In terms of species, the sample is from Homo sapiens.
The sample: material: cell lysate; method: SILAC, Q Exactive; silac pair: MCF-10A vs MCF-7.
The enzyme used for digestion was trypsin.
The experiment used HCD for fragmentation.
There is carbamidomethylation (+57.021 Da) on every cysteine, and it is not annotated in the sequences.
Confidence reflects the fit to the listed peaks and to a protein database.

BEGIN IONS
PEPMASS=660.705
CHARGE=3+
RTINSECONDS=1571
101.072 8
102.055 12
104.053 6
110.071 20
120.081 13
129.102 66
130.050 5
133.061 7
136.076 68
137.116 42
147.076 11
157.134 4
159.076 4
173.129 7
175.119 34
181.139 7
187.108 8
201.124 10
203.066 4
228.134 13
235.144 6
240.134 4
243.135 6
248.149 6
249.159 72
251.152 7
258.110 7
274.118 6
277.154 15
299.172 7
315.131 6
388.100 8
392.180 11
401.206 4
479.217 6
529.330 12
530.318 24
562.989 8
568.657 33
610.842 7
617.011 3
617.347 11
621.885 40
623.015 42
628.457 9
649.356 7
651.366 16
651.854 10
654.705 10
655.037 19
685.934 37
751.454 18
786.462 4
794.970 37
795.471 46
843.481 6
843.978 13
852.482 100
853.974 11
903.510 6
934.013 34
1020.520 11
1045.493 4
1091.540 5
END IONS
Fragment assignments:
ion	m/z
y1	175.119
y5	628.457
y9^2	529.330
y11^2	621.885
y12^2	685.934
y13^2	751.454
y14^2	794.970
y14^3	530.318
y15^2	852.482
y15^3	568.657
y16^2	934.013
y16^3	623.015
b2	277.154
b3	392.180
b4	479.217
b16^2	903.510
y14-NH3^2	786.462
y15-H2O^2	843.481
y15-NH3^2	843.978
a2	249.159
parent-H2O^3	654.705
parent-NH3^3	655.037
internal-GT	159.076
internal-DS	203.066
imm. M	104.053
imm. Y	136.076
y14^2 isotope	795.471
First choice: LYDSMKGKGTRDKVLIR
Estimated confidence: confident
Chemical formula: C86H150N26O25S | Calculated monoisotopic mass: 1979.0986 Da | Explained intensity: 65% | Neutral mass: 1979.093 Da